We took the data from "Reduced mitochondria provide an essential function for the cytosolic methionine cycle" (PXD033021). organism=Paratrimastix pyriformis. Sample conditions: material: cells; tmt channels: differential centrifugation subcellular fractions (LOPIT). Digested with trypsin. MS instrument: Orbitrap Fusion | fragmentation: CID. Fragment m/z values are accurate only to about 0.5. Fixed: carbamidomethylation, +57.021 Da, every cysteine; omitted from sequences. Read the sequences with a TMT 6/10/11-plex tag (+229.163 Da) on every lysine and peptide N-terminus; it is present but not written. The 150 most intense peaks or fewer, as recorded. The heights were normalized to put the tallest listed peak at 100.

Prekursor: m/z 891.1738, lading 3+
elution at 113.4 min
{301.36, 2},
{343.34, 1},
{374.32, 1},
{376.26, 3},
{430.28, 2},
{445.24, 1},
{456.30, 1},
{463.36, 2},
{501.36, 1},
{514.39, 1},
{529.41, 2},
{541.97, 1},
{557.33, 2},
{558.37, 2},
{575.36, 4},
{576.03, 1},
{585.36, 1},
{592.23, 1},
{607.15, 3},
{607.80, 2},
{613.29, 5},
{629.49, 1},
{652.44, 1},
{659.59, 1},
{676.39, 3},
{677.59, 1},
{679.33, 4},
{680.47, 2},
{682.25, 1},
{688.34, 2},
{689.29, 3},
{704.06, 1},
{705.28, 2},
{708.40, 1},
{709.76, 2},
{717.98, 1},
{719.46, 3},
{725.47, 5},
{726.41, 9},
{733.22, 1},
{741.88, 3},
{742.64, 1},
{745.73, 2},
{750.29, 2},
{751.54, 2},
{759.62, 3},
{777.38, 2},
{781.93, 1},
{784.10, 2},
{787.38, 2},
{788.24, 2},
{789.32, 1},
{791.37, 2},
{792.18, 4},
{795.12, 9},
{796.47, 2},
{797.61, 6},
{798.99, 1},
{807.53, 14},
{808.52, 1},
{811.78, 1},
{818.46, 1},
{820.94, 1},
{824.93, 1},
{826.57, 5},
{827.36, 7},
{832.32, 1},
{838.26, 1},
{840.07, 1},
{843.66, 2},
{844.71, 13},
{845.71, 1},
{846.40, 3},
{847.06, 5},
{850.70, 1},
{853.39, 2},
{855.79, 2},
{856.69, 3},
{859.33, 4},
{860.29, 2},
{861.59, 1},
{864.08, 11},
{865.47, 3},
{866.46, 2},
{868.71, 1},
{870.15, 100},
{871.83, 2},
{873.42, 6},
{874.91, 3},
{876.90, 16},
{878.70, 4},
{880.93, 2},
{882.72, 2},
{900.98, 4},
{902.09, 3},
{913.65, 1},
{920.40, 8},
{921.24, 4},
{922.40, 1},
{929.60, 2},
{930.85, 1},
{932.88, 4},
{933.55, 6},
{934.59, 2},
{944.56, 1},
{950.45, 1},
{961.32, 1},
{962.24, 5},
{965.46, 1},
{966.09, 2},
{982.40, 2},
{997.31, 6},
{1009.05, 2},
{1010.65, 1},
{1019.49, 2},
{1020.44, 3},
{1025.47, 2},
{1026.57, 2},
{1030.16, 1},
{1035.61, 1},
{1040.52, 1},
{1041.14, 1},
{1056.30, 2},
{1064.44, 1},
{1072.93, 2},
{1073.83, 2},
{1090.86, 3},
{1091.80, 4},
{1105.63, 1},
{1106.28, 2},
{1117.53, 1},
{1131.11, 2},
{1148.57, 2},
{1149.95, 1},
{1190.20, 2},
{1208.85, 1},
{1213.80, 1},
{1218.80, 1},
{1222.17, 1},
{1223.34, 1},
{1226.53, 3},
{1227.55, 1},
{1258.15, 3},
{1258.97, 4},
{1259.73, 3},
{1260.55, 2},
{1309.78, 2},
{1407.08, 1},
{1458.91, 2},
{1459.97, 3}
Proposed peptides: {"M[+15.9949]NAFFKPATVAVIGASESK": "99%"}
Modifications: oxidation on M1 | Chemical formula: C113[13C]12H202N25[15N]3O33S | Monoisotopic mass: 2670.5023 Da | Error: -1.0 ppm | Share of listed intensity explained: 12% | Species: Paratrimastix pyriformis | Measured neutral mass: 2670.500 Da | Order taken from the database: M1-T9, V10-V12, S16-S18
Labelled peaks: 376.26 [y1]; 679.33 [y4]; 750.29 [y5]; 807.53 [y6]; 920.40 [y7]; 741.88 [b9 2+]; 876.90 [b12 2+]; 680.47 [y4 M+1]; 808.52 [y6 M+1]; 921.24 [y7 M+1]